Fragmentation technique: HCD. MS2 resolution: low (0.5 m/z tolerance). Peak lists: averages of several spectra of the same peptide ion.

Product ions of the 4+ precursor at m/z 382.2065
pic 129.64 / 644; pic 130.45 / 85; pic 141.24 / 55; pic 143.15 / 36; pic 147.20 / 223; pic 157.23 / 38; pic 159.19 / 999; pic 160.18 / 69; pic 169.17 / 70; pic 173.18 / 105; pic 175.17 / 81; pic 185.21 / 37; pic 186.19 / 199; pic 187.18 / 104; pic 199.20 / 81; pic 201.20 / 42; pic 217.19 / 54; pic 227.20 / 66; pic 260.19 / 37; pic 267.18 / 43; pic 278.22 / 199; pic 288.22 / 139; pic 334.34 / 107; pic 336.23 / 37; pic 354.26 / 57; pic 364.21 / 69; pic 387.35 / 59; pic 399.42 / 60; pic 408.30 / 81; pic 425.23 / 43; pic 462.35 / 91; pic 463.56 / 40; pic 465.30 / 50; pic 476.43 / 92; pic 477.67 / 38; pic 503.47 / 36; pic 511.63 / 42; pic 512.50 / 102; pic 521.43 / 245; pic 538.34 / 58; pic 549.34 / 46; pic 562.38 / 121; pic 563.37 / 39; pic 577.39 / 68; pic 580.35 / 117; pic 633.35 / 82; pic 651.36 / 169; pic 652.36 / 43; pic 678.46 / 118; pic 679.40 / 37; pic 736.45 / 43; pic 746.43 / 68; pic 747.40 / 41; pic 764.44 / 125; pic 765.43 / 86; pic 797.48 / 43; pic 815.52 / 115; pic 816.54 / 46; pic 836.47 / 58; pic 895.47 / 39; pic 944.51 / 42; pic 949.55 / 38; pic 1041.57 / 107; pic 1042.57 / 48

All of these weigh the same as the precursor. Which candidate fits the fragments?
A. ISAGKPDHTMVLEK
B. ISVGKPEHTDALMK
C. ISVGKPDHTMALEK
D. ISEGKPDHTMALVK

Choose B, ISVGKPEHTDALMK. Match counts for b and y ions: 3 for A, 13 for B, 5 for C and 6 for D.

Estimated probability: 0.99
Peak assignments:
ion	m/z
y9++	521.43
y1+	147.20
y2+	278.22
y6+	678.46
y7+	815.52
y9+	1041.57
a2+	173.18
y9-H2O++	512.50
y4+	462.35
y7++	408.30
y5+	577.39
y9+ M+1	1042.57
y7+ M+1	816.54
y7-H2O+	797.48
b2+	201.20
y8+	944.51
b9+	949.55
y2-H2O+	260.19
y6+ M+1	679.40